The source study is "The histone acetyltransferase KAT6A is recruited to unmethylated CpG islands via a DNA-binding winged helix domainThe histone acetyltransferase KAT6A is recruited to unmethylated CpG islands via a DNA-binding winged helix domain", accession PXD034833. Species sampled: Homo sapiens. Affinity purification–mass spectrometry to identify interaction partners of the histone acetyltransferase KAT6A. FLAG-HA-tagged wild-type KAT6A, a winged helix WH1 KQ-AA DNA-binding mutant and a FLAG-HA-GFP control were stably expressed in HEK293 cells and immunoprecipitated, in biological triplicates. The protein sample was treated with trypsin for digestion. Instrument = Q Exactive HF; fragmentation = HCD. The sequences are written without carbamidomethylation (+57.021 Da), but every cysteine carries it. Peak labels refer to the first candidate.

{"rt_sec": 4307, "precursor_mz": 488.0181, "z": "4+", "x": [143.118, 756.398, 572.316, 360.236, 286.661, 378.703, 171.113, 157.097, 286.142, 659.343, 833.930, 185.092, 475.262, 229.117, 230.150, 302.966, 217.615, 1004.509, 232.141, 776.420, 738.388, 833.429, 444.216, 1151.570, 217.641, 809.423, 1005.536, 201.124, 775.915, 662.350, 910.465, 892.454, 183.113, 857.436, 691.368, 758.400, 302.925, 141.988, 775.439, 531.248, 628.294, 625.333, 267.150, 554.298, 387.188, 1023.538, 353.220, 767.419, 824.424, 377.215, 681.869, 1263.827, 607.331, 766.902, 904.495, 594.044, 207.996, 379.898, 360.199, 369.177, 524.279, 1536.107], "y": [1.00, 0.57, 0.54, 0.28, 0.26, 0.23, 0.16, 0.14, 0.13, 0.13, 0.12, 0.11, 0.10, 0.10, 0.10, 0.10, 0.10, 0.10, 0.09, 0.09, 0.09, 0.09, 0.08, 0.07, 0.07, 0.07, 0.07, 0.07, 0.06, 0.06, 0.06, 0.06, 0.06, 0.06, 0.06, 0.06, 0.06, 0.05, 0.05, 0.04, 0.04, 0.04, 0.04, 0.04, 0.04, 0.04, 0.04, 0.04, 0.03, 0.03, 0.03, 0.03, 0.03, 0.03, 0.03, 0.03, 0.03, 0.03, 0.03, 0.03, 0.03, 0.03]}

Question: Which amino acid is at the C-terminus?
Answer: K, lysine.

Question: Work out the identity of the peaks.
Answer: 360.236 y3; 475.262 y4; 572.316 y5; 286.661 y5++; 659.343 y6; 756.398 y7; 378.703 y7++; 857.436 y8; 1004.509 y9; 1151.570 y10; 775.915 y14++; 833.429 y15++; 171.113 b2; 554.298 y5-H2O; 738.388 y7-H2O; 681.869 y12-H2O++; 766.902 y14-H2O++; 767.419 y14-NH3++; 824.424 y15-H2O++; 143.118 a2; 157.097 internal-PS-CO; 185.092 internal-PS; 201.124 internal-ID-CO; 229.117 internal-ID; 230.150 internal-TK; 286.142 internal-IDG; 377.215 internal-TKF; 387.188 internal-DGLT; 776.420 y14++ isotope; 833.930 y15++ isotope

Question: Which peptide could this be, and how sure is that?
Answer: GLIDGLTKFFTPSPDGRK
P(correct): 99%
Competing matches: none close

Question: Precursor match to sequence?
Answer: +0.8 ppm, based on a calculated m/z of 488.0177.

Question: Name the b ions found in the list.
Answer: b2.

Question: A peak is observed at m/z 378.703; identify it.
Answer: m/z 378.703 is assigned as y7++, that is, the last 7 residues (PSPDGRK), charge 2+.